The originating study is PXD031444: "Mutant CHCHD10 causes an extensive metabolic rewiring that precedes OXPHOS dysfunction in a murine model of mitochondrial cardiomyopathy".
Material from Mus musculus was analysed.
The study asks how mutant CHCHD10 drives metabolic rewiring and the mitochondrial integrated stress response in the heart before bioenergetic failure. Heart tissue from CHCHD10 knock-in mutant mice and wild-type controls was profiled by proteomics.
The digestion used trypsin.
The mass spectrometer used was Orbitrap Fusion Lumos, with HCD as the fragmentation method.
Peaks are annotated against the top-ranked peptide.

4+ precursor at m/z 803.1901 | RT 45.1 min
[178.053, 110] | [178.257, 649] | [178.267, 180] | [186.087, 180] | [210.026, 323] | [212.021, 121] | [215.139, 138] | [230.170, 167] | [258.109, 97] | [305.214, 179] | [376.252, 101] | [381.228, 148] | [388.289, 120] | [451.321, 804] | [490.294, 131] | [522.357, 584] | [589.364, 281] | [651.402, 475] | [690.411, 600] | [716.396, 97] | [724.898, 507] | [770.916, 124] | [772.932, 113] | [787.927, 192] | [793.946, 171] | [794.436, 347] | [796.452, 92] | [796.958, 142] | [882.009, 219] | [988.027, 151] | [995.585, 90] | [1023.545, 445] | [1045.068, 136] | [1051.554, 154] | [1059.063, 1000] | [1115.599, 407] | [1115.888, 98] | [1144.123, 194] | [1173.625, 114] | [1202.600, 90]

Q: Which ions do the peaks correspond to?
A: 451.321 is y1, 522.357 is y2, 651.402 is y3, 376.252 is b1, 490.294 is b2, 589.364 is b3, 690.411 is b4, 787.927 is b12²⁺, 988.027 is b16²⁺, 1023.545 is b17²⁺, 1059.063 is b18²⁺, 1115.599 is b19²⁺, 1144.123 is b20²⁺, 381.228 is y4-H2O²⁺, 186.087 is GQ internal, 258.109 is QE internal, 305.214 is whole tag

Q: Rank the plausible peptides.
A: (+304.21)-ANVTPQSSSELRPTTTAALGSGQEAK(+304.21) (near certain, 99%)

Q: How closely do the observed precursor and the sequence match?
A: Computed m/z 803.1869, giving +4.0 ppm error.

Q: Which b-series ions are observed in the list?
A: b1, b2, b3, b4, b12, b16, b17, b18, b19 and b20.

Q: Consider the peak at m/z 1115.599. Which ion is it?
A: m/z 1115.599: b19²⁺, the first 19 residues (ANVTPQSSSELRPTTTAAL), charge 2+.

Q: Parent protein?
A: 1-phosphatidylinositol 4,5-bisphosphate phosphodiesterase (Plcb4, Q91UZ1), residues 883 to 908.